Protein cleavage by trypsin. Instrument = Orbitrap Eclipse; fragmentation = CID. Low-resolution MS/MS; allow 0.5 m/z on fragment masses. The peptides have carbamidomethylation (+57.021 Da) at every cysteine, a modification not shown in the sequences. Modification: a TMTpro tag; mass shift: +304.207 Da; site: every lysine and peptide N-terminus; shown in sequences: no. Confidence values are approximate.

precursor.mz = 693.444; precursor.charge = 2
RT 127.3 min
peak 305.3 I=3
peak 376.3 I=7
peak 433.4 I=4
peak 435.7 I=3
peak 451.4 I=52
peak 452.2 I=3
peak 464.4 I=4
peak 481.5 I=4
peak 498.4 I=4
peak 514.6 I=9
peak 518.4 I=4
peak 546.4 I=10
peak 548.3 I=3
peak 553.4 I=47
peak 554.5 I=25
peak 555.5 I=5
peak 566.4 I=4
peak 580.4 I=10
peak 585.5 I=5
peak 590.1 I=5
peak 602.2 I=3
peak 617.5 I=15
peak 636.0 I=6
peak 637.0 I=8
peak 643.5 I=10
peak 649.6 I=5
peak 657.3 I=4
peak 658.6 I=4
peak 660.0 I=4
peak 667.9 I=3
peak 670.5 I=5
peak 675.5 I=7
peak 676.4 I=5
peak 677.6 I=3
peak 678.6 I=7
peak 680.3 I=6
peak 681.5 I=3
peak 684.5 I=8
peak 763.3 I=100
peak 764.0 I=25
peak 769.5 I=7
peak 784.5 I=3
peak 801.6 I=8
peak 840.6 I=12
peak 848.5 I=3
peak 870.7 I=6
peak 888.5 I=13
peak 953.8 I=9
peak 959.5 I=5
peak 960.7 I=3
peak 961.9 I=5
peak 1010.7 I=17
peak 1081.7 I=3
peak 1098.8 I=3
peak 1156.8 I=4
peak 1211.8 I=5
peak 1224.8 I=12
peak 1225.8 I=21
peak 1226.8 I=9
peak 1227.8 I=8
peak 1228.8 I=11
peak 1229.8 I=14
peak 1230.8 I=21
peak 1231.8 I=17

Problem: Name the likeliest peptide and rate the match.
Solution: AGLAALSPLLR
Confidence: 0.99

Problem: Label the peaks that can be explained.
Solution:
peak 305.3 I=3 none
peak 376.3 I=7 none
peak 433.4 I=4 b2
peak 435.7 I=3 none
peak 451.4 I=52 none
peak 452.2 I=3 none
peak 464.4 I=4 none
peak 481.5 I=4 none
peak 498.4 I=4 y4
peak 514.6 I=9 none
peak 518.4 I=4 a3
peak 546.4 I=10 b3
peak 548.3 I=3 none
peak 553.4 I=47 none
peak 554.5 I=25 none
peak 555.5 I=5 none
peak 566.4 I=4 none
peak 580.4 I=10 none
peak 585.5 I=5 y5
peak 590.1 I=5 none
peak 602.2 I=3 none
peak 617.5 I=15 b4
peak 636.0 I=6 none
peak 637.0 I=8 none
peak 643.5 I=10 none
peak 649.6 I=5 none
peak 657.3 I=4 none
peak 658.6 I=4 none
peak 660.0 I=4 none
peak 667.9 I=3 none
peak 670.5 I=5 b5-H2O
peak 675.5 I=7 none
peak 676.4 I=5 none
peak 677.6 I=3 none
peak 678.6 I=7 none
peak 680.3 I=6 none
peak 681.5 I=3 y6-NH3
peak 684.5 I=8 prec-H2O²⁺
peak 763.3 I=100 none
peak 764.0 I=25 none
peak 769.5 I=7 y7
peak 784.5 I=3 none
peak 801.6 I=8 b6
peak 840.6 I=12 y8
peak 848.5 I=3 none
peak 870.7 I=6 b7-H2O
peak 888.5 I=13 b7
peak 953.8 I=9 y9
peak 959.5 I=5 none
peak 960.7 I=3 none
peak 961.9 I=5 none
peak 1010.7 I=17 y10
peak 1081.7 I=3 none
peak 1098.8 I=3 b9
peak 1156.8 I=4 none
peak 1211.8 I=5 b10
peak 1224.8 I=12 none
peak 1225.8 I=21 none
peak 1226.8 I=9 none
peak 1227.8 I=8 none
peak 1228.8 I=11 none
peak 1229.8 I=14 none
peak 1230.8 I=21 none
peak 1231.8 I=17 none